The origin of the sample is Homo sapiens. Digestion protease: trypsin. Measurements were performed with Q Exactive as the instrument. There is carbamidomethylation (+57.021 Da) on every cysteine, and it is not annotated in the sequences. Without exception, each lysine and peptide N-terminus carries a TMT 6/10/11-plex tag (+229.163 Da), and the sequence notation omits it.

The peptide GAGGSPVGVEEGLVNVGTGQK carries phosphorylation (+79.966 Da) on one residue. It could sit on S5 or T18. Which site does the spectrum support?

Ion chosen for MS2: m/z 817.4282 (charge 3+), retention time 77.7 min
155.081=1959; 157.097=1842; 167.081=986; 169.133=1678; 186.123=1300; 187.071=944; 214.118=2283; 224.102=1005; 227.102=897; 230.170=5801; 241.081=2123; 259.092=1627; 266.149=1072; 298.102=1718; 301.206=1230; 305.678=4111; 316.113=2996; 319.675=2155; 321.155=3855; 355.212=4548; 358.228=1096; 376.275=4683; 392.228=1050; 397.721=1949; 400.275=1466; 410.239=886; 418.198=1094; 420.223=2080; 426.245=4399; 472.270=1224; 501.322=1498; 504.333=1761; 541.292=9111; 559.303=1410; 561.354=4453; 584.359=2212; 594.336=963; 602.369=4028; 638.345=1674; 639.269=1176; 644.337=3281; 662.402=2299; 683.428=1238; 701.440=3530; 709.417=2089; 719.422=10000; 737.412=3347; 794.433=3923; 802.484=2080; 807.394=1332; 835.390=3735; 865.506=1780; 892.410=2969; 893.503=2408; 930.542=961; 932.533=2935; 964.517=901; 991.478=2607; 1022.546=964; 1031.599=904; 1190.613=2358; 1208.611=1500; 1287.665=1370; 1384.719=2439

The modification sits at S5, so the peptide is GAGGS[Phospho]PVGVEEGLVNVGTGQK. The observation of y5 at 719.422, b7 at 835.390 and b8 at 892.410 is consistent with S5 and inconsistent with T18.

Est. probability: 0.99
Labelled peaks: 157.097 int VG, 186.123 int VN-CO, 187.071 int EG, 214.118 int VN, 230.170 cleaved tag, 241.081 int EE-H2O, 259.092 int EE, 298.102 int EEG-H2O, 316.113 int EEG, 358.228 b2, 376.275 y1, 472.270 b4, 504.333 y2, 541.292 b5-H3PO4, 561.354 y3, 638.345 b6-H3PO4, 639.269 b5, 662.402 y4, 719.422 y5, 737.412 b7-H3PO4, 794.433 b8-H3PO4, 807.394 a7, 835.390 b7, 892.410 b8, 893.503 b9-H3PO4, 932.533 y7, 991.478 b9, 1022.546 b10-H3PO4, 1031.599 y8, 1208.611 b12-H3PO4